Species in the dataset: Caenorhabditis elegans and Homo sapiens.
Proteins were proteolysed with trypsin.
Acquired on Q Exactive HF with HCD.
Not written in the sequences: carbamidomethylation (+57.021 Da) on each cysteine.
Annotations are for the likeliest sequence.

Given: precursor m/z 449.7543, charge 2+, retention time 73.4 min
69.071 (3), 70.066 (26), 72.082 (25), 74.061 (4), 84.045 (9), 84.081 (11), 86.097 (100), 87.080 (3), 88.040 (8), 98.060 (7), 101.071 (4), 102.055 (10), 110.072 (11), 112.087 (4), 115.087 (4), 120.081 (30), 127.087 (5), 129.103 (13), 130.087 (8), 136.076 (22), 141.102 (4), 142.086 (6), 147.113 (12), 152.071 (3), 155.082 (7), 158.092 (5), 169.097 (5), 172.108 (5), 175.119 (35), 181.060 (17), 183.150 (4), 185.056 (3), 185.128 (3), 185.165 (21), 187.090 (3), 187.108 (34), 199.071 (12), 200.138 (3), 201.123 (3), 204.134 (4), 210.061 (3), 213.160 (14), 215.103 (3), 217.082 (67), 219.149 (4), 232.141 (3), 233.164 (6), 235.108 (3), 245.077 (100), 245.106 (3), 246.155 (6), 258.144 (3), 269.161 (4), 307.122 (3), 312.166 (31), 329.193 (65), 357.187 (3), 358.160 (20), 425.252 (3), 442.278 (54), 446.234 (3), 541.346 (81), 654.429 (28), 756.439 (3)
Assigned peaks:
mz,ion
175.119,y1 +R
232.141,y2 +G
329.193,y3 +P
442.278,y4 +I
541.346,y5 +V
654.429,y6 +I
245.077,b2 +DE
358.160,b3 +I
158.092,y1-NH3
312.166,y3-NH3
425.252,y4-NH3
88.040,a1
217.082,a2
127.087,int PG-CO
155.082,int PG
185.165,int IV-CO
213.160,int IV
70.066,immonium P
72.082,immonium V
84.045,immonium E-H2O
86.097,immonium L/I
102.055,immonium E
112.087,immonium R-NH3
Candidates, best first:
  DEIVIPGR (near certain, 99%)
Elemental formula: C39H67N11O13
Error: +2.3 ppm
Backbone bonds with an ion: 6 of 7
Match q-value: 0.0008
From protein: V-type proton ATPase 116 kDa subunit a 2 (vha-5, G5EEK9)
Residues: 75-82
Protein's organism: Caenorhabditis elegans
Precursor neutral mass: 897.494 Da